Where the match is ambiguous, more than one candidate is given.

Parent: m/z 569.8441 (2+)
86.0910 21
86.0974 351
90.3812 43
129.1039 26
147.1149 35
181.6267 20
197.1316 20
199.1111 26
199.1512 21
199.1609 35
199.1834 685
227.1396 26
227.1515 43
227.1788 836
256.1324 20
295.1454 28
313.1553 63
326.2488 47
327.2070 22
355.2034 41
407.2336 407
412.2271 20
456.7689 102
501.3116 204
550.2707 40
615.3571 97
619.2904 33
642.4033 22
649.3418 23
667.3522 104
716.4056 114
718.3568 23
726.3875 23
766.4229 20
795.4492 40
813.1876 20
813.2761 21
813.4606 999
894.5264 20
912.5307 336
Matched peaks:
147.1149 → y1 +K
501.3116 → y5
615.3571 → y6 +N
716.4056 → y7 +T
813.4606 → y8 +P
407.2336 → y8(2+)
912.5307 → y9 +V
456.7689 → y9(2+)
227.1788 → b2 +II
326.2488 → b3 +V
129.1039 → y1-H2O
795.4492 → y8-H2O
894.5264 → y9-H2O
199.1834 → a2
197.1316 → int VP
199.1111 → int PT
256.1324 → int PSA
295.1454 → int PTN-H2O
313.1553 → int PTN
355.2034 → int PSAV
412.2271 → int VPTN
86.0974 → imm(L/I)
Putative peptide: IIVPTNPSAVK (99%)
Modified residues: none
Monoisotopic mass: 1137.6758 Da
Precursor mass error: -1.9 ppm
Backbone bonds with an ion: 6 of 10
Precursor neutral mass: 1137.674 Da
Residues the ladder does not order: P7-V10

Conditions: The material is from Arabidopsis thaliana. The sample: genotype: DCS2 overexpression (YFP tag); treatment: immunoprecipitation bait DCS2 (YFP tag). Protease: trypsin. The peptide ions were fragmented by HCD; the mass spectrometer was Orbitrap Fusion.